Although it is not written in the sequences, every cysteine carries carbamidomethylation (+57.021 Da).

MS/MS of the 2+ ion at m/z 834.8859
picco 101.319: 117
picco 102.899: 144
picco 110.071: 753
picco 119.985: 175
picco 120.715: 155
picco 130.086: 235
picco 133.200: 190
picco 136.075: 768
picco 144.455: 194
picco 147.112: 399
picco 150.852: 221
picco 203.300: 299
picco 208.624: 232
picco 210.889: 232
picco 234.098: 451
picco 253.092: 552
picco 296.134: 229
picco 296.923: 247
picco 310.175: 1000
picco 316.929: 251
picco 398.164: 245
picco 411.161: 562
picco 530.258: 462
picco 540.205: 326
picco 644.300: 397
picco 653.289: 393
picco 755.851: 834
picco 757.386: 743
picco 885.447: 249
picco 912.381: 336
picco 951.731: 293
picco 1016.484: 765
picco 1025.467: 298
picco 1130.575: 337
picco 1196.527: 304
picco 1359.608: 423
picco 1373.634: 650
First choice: GTHDELMQLNGYYK - high
Molecular formula: C73H109N19O24S
Mass error: -2.5 ppm
Intensity explained: 74%
Bonds covered: 12 of 13
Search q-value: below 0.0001
Peak labels: 147.112 (y1), 310.175 (y2), 530.258 (y4), 644.300 (y5), 757.386 (y6), 885.447 (y7), 1016.484 (y8), 1373.634 (y11), 755.851 (y12(2+)), 296.134 (b3), 411.161 (b4), 540.205 (b5), 653.289 (b6), 912.381 (b8), 1025.467 (b9), 1196.527 (b11), 1359.608 (b12), 130.086 (y1-NH3), 253.092 (internal-HD), 110.071 (immonium H), 136.075 (immonium Y)

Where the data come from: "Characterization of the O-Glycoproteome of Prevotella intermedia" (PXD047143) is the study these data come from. Sample: Prevotella intermedia ATCC 25611 = DSM 20706. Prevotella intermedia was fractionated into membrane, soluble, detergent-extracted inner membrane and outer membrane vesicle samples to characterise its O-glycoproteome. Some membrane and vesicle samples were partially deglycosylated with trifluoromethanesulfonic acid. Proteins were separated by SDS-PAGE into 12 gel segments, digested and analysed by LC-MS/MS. The sample: strain: ATCC 25611. Enzyme used for proteolysis: trypsin. For these measurements the instrument was Orbitrap Fusion Lumos.